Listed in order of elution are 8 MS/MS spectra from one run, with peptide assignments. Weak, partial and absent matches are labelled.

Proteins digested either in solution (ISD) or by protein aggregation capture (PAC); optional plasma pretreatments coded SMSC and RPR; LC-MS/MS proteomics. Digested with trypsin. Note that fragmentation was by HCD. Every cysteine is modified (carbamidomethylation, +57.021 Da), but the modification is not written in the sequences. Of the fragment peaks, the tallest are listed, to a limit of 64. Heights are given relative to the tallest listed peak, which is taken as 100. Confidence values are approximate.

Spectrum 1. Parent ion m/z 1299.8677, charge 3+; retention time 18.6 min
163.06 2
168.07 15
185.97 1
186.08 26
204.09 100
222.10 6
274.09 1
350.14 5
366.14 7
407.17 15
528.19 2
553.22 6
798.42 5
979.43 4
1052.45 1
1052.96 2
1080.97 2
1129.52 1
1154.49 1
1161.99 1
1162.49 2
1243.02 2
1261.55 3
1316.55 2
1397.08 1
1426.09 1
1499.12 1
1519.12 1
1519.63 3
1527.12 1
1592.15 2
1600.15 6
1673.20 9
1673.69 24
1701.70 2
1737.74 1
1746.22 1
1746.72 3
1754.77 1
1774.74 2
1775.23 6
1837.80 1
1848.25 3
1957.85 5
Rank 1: unidentified

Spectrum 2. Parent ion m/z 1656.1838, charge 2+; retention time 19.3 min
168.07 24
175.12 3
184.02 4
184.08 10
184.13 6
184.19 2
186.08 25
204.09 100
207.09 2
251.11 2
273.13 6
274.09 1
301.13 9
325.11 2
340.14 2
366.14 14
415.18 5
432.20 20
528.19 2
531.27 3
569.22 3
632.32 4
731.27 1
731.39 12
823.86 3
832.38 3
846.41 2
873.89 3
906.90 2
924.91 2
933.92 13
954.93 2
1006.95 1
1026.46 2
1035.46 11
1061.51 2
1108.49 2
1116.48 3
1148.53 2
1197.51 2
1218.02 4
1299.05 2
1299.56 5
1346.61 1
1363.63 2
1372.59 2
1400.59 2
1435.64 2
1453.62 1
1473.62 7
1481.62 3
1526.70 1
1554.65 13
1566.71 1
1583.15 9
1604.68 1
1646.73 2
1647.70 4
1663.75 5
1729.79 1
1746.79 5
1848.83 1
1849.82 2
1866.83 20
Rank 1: HYTNSSQDVTVPCR carrying about 1648 Da of N-glycan of unsettled composition
Match probability: 90%
Assignments: HexNAc-2H2O oxonium = 168.07; y1+ = 175.12; HexNAc-H2O oxonium = 186.08; HexNAc oxonium = 204.09; a2+ = 273.13; b2+ = 301.13; HexHexNAc oxonium = 366.14; y3-NH3+ = 415.18; y3+ = 432.20; Hex2HexNAc oxonium = 528.19; y4+ = 531.27; y5+ = 632.32; y6+ = 731.39; Y0++ = 832.38; y7+ = 846.41; Y1++ = 933.92; Y1+Fuc++ = 1006.95; Y2++ = 1035.46; y9+ = 1061.51; Y2+Fuc++ = 1108.49; y10+ = 1148.53; Y4++ = 1197.51; y12-NH3+ = 1346.61; y12+ = 1363.63; y13+ = 1526.70; Y0+ = 1663.75; Y1+ = 1866.83

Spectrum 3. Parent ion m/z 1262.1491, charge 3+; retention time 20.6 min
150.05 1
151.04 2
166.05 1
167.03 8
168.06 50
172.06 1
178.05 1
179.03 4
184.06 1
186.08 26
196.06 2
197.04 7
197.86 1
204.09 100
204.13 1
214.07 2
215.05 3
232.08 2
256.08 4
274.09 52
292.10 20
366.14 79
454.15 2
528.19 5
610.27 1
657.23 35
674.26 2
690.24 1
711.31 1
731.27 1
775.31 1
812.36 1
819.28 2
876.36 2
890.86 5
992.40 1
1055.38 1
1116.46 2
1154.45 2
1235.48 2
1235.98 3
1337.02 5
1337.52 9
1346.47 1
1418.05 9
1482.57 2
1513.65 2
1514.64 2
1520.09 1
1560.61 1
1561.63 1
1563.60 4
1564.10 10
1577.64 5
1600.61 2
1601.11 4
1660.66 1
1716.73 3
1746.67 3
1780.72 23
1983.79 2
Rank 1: ISEEN(HexNAc4Hex5NeuAc2)ETTCYM(ox)GK selected as M+2
Match probability: 90%
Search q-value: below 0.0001
Assignments: HexNAc-2H2O oxonium = 168.06; HexNAc-H2O oxonium = 186.08; HexNAc oxonium = 204.09; y2+ = 204.13; NeuAc-H2O oxonium = 274.09; NeuAc oxonium = 292.10; HexHexNAc oxonium = 366.14; Hex2HexNAc oxonium = 528.19; y5-CH4SO+ = 610.27; HexHexNAcNeuAc oxonium = 657.23; y5+ = 674.26; y6-CH4SO+ = 711.31; y6+ = 775.31; y7-CH4SO+ = 812.36; y7+ = 876.36; Y1++ = 890.86; Y2++ = 992.40; Y4++ = 1154.45; Y5++ = 1235.48; Y5++ iso1 = 1235.98; Y0+ = 1577.64; Y1+ = 1780.72; Y2+ = 1983.79

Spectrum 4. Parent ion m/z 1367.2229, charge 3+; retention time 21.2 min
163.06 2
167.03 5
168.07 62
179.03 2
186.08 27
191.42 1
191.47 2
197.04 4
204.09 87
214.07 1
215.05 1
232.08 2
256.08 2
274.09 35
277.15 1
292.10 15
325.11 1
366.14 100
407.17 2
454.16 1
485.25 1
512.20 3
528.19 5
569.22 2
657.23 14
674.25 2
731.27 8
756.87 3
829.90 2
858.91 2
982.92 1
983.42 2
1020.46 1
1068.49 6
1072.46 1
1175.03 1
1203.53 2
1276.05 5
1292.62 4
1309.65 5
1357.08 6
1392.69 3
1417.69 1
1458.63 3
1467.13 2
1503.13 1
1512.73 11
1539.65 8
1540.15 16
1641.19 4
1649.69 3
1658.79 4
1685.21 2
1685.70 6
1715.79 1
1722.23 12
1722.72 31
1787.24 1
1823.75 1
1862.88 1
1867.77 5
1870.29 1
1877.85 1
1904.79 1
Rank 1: YLYLASN(HexNAc6Hex7Fuc1NeuAc1)HSNK
Match probability: 90%
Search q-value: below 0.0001
Assignments: HexNAc-2H2O oxonium = 168.07; HexNAc-H2O oxonium = 186.08; HexNAc oxonium = 204.09; NeuAc-H2O oxonium = 274.09; b2+ = 277.15; NeuAc oxonium = 292.10; HexHexNAc oxonium = 366.14; y4+ = 485.25; HexHexNAcFuc oxonium = 512.20; Hex2HexNAc oxonium = 528.19; HexHexNAcNeuAc oxonium = 657.23; Y1++ = 756.87; Y1+Fuc++ = 829.90; Y4++ = 1020.46; Y0+ = 1309.65; Y1+ = 1512.73; Y1+Fuc+ = 1658.79; Y2+ = 1715.79; Y3+ = 1877.85

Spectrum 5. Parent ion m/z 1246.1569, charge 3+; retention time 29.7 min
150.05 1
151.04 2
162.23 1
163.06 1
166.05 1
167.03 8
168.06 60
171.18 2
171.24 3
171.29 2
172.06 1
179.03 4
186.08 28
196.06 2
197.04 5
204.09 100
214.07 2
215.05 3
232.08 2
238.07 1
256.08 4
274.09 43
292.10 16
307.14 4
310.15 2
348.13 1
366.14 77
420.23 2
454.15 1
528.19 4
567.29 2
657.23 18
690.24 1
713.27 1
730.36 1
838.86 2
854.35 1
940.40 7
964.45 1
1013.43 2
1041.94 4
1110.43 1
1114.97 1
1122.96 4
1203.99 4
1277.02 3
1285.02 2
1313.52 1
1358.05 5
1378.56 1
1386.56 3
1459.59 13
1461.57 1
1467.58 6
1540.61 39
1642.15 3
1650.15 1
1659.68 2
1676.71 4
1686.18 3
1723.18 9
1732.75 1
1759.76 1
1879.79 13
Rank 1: TAHCN(HexNAc4Hex5Fuc1NeuAc1)ESFYFLCK
Match probability: 90%
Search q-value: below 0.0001
Assignments: HexNAc-2H2O oxonium = 168.06; HexNAc-H2O oxonium = 186.08; HexNAc oxonium = 204.09; NeuAc-H2O oxonium = 274.09; NeuAc oxonium = 292.10; y2+ = 307.14; b3+ = 310.15; b6-H2O++ = 348.13; HexHexNAc oxonium = 366.14; y3+ = 420.23; Hex2HexNAc oxonium = 528.19; y4+ = 567.29; HexHexNAcNeuAc oxonium = 657.23; b6+ = 713.27; y5+ = 730.36; Y0++ = 838.86; Y1++ = 940.40; y7+ = 964.45; Y1+Fuc++ = 1013.43; Y2++ = 1041.94; b9+ = 1110.43; Y2+Fuc++ = 1114.97; Y3++ = 1122.96; Y4++ = 1203.99; Y5++ = 1285.02; Y0+ = 1676.71; Y1+ = 1879.79

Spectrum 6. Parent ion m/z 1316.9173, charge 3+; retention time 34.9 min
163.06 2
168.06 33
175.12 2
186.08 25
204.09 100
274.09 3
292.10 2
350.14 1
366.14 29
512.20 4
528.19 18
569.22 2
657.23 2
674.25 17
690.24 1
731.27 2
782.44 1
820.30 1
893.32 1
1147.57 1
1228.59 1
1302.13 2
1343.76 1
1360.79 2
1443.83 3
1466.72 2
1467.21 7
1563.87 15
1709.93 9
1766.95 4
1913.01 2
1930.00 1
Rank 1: no confident match

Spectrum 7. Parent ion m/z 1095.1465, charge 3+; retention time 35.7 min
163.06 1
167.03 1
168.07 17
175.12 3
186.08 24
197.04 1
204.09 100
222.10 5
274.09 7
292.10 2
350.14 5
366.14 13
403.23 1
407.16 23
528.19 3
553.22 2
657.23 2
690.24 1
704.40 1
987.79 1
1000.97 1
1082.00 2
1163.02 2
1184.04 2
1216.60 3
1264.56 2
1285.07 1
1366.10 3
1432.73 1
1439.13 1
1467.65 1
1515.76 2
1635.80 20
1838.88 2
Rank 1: DTGELNVTSILDR carrying about 1851 Da of N-glycan of unsettled composition
Match probability: 90%
Assignments: HexNAc-2H2O oxonium = 168.07; y1+ = 175.12; HexNAc-H2O oxonium = 186.08; HexNAc oxonium = 204.09; HexHexNAc oxonium = 366.14; y3+ = 403.23; Hex2HexNAc oxonium = 528.19; y6+ = 704.40; Y3++ = 1000.97; Y4++ = 1082.00; Y5++ = 1163.02; Y0+ = 1432.73; Y1+ = 1635.80; Y2+ = 1838.88

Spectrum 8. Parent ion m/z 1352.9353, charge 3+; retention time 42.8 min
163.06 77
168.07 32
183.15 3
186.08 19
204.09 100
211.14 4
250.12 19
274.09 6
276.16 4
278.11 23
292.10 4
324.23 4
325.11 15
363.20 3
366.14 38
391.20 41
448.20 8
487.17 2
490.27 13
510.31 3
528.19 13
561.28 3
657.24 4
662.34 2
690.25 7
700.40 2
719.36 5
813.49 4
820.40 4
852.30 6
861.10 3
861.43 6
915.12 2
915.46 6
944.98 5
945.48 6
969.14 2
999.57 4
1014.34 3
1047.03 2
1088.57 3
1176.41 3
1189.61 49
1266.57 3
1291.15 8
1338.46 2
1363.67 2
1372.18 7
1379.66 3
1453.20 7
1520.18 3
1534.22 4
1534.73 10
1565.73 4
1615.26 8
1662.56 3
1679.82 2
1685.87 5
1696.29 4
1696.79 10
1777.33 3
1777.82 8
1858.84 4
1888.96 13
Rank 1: NYIVPILWLNETGTIGDEK, glycosylated (about 1882 Da of glycan, composition uncertain)
Match probability: 90%
Assignments: HexNAc-2H2O oxonium = 168.07; internal PI-CO = 183.15; HexNAc-H2O oxonium = 186.08; HexNAc oxonium = 204.09; internal PI = 211.14; a2+ = 250.12; NeuAc-H2O oxonium = 274.09; y2+ = 276.16; b2+ = 278.11; NeuAc oxonium = 292.10; internal PIL = 324.23; a3+ = 363.20; HexHexNAc oxonium = 366.14; b3+ = 391.20; y4+ = 448.20; b4+ = 490.27; internal PILW = 510.31; Hex2HexNAc oxonium = 528.19; y5+ = 561.28; HexHexNAcNeuAc oxonium = 657.24; y6+ = 662.34; b6+ = 700.40; y7+ = 719.36; b7+ = 813.49; y8+ = 820.40; Y2+++ = 861.10; Y2+++ iso1 = 861.43; Y3+++ = 915.12; Y3+++ iso1 = 915.46; Y4+++ = 969.14; b8+ = 999.57; Y1++ = 1189.61; Y2++ = 1291.15; Y3++ = 1372.18; Y4++ = 1453.20; Y5++ = 1534.22; Y5++ iso1 = 1534.73; y15+ = 1685.87